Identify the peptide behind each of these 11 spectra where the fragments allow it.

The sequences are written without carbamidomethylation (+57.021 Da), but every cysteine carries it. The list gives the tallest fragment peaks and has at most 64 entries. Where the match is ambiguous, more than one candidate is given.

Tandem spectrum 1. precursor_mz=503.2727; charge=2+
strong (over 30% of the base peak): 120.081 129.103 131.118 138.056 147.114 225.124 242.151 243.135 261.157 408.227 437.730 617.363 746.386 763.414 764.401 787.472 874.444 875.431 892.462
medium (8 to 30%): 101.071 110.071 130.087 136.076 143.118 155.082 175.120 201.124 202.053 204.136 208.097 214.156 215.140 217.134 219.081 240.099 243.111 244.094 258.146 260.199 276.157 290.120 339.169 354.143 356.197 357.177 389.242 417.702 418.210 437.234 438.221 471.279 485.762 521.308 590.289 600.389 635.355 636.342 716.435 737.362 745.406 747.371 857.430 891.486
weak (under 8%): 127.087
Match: LQQN(deam)LFGGK (tentative); or LQQ(deam)NLFGGK (tentative)
The fragments leave the site open.
Assigned peaks (first sequence): y1 147.11, y2 204.14, y3 261.16, y4 408.23, y5 521.31, y6 636.34, y7 764.40, y8 892.46, b2 242.15, y1-H2O 129.10, y1-NH3 130.09, y7-NH3 747.37, y8-NH3 875.43, y8-NH3++ 438.22, b2-NH3 225.12, a2 214.16, QN(deam)L internal 357.18, immonium Q 101.07, immonium F 120.08

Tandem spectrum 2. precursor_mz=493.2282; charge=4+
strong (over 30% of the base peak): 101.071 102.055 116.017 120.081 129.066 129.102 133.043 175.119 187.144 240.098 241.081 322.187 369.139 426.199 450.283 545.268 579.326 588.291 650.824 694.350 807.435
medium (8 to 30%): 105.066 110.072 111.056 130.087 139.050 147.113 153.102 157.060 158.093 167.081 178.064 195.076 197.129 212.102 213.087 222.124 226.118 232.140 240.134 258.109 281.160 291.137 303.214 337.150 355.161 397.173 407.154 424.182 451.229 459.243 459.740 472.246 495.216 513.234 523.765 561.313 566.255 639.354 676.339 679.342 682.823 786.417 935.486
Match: EKDASSCQEQLDEFRK (good)
Assigned peaks: y1 147.11, y2 303.21, y3 450.28, y4 579.33, y5 694.35, y6 807.44, y7 935.49, y1-H2O 129.10, y1-NH3 130.09, y4-H2O 561.31, y4-H2O++ 281.16, y5-H2O 676.34, y7-H2O++ 459.24, y7-NH3++ 459.74, y8-H2O++ 523.77, y9-NH3++ 588.29, b2-H2O 240.13, b3-H2O 355.16, b4-H2O 426.20, b5-H2O 513.23, a1 102.06, immonium Q 101.07, immonium F 120.08, immonium C(cam) 133.04

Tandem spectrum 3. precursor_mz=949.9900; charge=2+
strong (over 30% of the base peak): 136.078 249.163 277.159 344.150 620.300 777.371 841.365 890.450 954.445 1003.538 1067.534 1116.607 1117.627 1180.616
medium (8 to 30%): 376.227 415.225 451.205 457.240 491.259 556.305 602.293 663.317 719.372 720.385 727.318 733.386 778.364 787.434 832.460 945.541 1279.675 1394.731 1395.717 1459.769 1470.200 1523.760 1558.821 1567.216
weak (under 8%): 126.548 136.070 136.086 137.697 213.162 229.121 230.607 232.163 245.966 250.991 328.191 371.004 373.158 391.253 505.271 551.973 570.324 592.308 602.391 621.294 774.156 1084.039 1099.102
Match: YLVEDVLLLNFEEM(ox)R (firm)
Assigned peaks: y3 451.21, y5 727.32, y6 841.37, y7 954.45, y8 1067.53, y9 1180.62, y10 1279.68, y11 1394.73, y12 1523.76, b2 277.16, b3 376.23, b4 505.27, b5 620.30, b6 719.37, b7 832.46, b8 945.54, y5-CH4SO 663.32, y7-CH4SO 890.45, y8-CH4SO 1003.54, y12-CH4SO 1459.77, y13-CH4SO 1558.82, b5-H2O 602.29, a2 249.16, a5 592.31, LV internal 213.16, VE internal 229.12, DVL internal 328.19, VED internal 344.15, immonium Y 136.08

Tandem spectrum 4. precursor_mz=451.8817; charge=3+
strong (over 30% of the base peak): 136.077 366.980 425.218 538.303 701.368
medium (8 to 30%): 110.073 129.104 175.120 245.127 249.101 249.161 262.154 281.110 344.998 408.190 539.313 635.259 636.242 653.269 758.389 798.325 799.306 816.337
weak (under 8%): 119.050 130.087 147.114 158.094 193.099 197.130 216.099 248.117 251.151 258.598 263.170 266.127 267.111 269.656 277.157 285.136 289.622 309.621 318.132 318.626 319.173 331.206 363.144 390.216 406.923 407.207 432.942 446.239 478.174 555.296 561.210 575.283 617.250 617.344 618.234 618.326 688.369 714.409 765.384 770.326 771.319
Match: QHNN(deam)TGYIYSR (tentative); or QHN(deam)NTGYIYSR (tentative)
The fragments leave the site open.
Assigned peaks (first sequence): y1 175.12, y2 262.15, y3 425.22, y4 538.30, y4++ 269.66, y5 701.37, y6 758.39, b2 266.13, b6 653.27, b7 816.34, y1-NH3 158.09, y2-NH3 245.13, y3-H2O 407.21, y3-NH3 408.19, b2-H2O 248.12, b2-NH3 249.10, b3-NH3 363.14, b4-NH3 478.17, b5-H2O++ 289.62, b6-H2O 635.26, b6-NH3 636.24, b6-H2O++ 318.13, b6-NH3++ 318.63, b7-H2O 798.33, b7-NH3 799.31, YI-CO internal 249.16, YI internal 277.16, immonium H 110.07, immonium Y 136.08

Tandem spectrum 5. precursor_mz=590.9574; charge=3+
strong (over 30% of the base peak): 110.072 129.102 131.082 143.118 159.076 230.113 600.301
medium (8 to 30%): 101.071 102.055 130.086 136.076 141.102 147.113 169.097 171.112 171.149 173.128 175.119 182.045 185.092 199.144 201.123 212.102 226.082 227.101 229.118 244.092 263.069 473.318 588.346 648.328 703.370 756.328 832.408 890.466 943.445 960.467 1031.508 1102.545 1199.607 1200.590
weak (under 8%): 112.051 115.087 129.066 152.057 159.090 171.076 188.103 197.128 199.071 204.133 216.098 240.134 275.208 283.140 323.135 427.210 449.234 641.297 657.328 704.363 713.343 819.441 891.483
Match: SAAVENPAAQEDDRLGK (firm)
Assigned peaks: y1 147.11, y2 204.13, y4 473.32, y5 588.35, y6 703.37, y7 832.41, y8 960.47, y9 1031.51, y10 1102.55, y11 1199.61, y11++ 600.30, y12++ 657.33, b2 159.08, b3 230.11, y1-H2O 129.10, y1-NH3 130.09, y8-NH3 943.45, y12-H2O++ 648.33, y13-NH3++ 713.34, b3-H2O 212.10, a2 131.08, PA-CO internal 141.10, AV-CO internal 143.12, PA internal 169.10, AV internal 171.11, VE-CO internal 201.12, EN-CO internal 216.10, EN-H2O internal 226.08, VE internal 229.12, PAA internal 240.13, EN internal 244.09, NPA internal 283.14, immonium Q 101.07, immonium E 102.06

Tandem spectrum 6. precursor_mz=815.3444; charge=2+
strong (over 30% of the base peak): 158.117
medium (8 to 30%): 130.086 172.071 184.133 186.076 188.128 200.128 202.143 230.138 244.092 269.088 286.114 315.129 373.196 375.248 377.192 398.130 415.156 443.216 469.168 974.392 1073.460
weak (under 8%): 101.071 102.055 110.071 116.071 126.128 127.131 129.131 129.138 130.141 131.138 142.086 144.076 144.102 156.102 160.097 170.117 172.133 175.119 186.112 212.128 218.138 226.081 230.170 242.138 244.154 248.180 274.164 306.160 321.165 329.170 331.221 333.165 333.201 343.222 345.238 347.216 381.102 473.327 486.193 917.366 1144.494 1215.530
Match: (carb)-QNEAAVGNCAEHMR (firm)
Assigned peaks: y1 175.12, y2 306.16, y3 443.22, y7 917.37, y8 974.39, y9 1073.46, y10 1144.49, y11 1215.53, b1 172.07, b2 286.11, b3 415.16, b4 486.19, b2-NH3 269.09, b3-NH3 398.13, b4-NH3 469.17, a1 144.08, NEA internal 315.13, immonium Q 101.07, immonium E 102.06, immonium H 110.07

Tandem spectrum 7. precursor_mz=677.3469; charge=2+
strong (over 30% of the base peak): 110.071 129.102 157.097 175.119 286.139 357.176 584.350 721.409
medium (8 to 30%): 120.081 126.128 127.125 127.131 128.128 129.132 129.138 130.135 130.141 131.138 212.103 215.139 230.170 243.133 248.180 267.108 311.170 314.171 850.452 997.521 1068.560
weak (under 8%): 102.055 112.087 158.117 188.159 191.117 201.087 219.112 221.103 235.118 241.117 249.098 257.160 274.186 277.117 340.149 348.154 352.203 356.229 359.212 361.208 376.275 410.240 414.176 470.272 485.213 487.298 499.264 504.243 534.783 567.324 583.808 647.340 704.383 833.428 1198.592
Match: (carb)-LEAFEHPNVVR (firm)
Assigned peaks: y1 175.12, y2 274.19, y4 487.30, y5 584.35, y6 721.41, y6++ 361.21, y7 850.45, y8 997.52, y8++ 499.26, y9 1068.56, y9++ 534.78, b1 157.10, b2 286.14, b3 357.18, b4 504.24, y2-NH3 257.16, y3-NH3 356.23, y4-NH3 470.27, y5-NH3 567.32, y6-NH3 704.38, y7-NH3 833.43, a1 129.10, AF-CO internal 191.12, EA internal 201.09, PN internal 212.10, AF internal 219.11, HP internal 235.12, EH-H2O internal 249.10, EH internal 267.11, FE internal 277.12, PNV internal 311.17, EAF internal 348.15, PNVV internal 410.24, FEH internal 414.18, AFEH internal 485.21, immonium E 102.06, immonium H 110.07, immonium R-NH3 112.09, immonium F 120.08

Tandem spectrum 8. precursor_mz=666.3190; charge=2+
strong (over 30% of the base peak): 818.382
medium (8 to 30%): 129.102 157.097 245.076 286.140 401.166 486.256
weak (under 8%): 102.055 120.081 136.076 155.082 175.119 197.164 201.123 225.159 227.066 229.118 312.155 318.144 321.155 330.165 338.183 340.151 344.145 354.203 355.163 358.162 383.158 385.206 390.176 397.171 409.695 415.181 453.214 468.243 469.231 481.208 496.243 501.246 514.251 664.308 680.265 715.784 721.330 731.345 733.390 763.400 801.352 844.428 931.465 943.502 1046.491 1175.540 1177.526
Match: GVEDIPGYYYR (good)
Assigned peaks: y1 175.12, y2 338.18, y3 501.25, y4 664.31, y5 721.33, y6 818.38, y6++ 409.70, y7 931.47, y8 1046.49, y9 1175.54, b2 157.10, b3 286.14, b4 401.17, b5 514.25, y2-NH3 321.16, y6-NH3 801.35, b4-H2O 383.16, b5-H2O 496.24, a2 129.10, a5 486.26, PG internal 155.08, VE-CO internal 201.12, ED-H2O internal 227.07, VE internal 229.12, ED internal 245.08, PGY internal 318.14, EDI-H2O internal 340.15, VED internal 344.15, EDI internal 358.16, PGYY internal 481.21, immonium E 102.06, immonium Y 136.08

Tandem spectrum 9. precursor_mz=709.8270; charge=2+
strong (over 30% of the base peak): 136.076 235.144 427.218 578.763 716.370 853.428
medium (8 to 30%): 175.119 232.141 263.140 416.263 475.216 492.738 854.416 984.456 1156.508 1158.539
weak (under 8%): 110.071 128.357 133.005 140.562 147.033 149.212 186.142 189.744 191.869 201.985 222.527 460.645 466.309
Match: YVGN(deam)MHGNEALGR (firm)
Assigned peaks: y1 175.12, y2 232.14, y4 416.26, y7 716.37, y8 853.43, y8++ 427.22, y9++ 492.74, y11 1156.51, y11++ 578.76, b2 263.14, a2 235.14, immonium H 110.07, immonium Y 136.08

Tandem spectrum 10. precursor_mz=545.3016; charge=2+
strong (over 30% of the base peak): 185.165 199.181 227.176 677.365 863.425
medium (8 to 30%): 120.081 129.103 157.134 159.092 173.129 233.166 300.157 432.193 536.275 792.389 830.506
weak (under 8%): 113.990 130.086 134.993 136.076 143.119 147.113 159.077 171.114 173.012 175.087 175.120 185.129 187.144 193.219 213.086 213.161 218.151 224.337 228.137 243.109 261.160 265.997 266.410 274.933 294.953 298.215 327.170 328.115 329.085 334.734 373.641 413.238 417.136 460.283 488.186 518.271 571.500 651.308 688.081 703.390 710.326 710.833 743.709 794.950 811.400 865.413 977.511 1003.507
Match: LLADPTGAFGK (tentative)
Assigned peaks: y1 147.11, y7 677.37, y8 792.39, y9 863.43, b2 227.18, b3 298.22, b4 413.24, y1-H2O 129.10, y1-NH3 130.09, a2 199.18, LA-CO internal 157.13, TG internal 159.08, LA internal 185.13, DP internal 213.09, LAD internal 300.16, PTGA internal 327.17, immonium F 120.08

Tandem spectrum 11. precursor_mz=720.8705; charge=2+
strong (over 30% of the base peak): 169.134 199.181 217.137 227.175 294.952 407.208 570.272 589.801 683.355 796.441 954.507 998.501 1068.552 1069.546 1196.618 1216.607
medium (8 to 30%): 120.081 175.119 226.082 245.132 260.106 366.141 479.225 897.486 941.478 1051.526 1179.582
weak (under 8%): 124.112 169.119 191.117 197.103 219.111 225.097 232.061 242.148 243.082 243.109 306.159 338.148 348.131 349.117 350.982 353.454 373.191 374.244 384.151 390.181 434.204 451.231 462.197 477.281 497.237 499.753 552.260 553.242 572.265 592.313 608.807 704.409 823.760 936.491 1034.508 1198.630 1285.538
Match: IMQNGTILYTMR (firm)
Assigned peaks: y1 175.12, y2 306.16, y3 407.21, y4 570.27, y5 683.36, y6 796.44, y7 897.49, y8 954.51, y9 1068.55, y10 1196.62, b2 245.13, b3 373.19, y3-NH3 390.18, y4-H2O 552.26, y4-NH3 553.24, y8-H2O 936.49, y9-NH3 1051.53, y10-NH3 1179.58, y10-H2O++ 589.80, a2 217.14, IL-CO internal 199.18, IL internal 227.18, QN internal 243.11, MQ internal 260.11, y9 13C 1069.55

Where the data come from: Taxonomy: Homo sapiens. Proteolytic enzyme: trypsin. MS/MS fragmentation: HCD.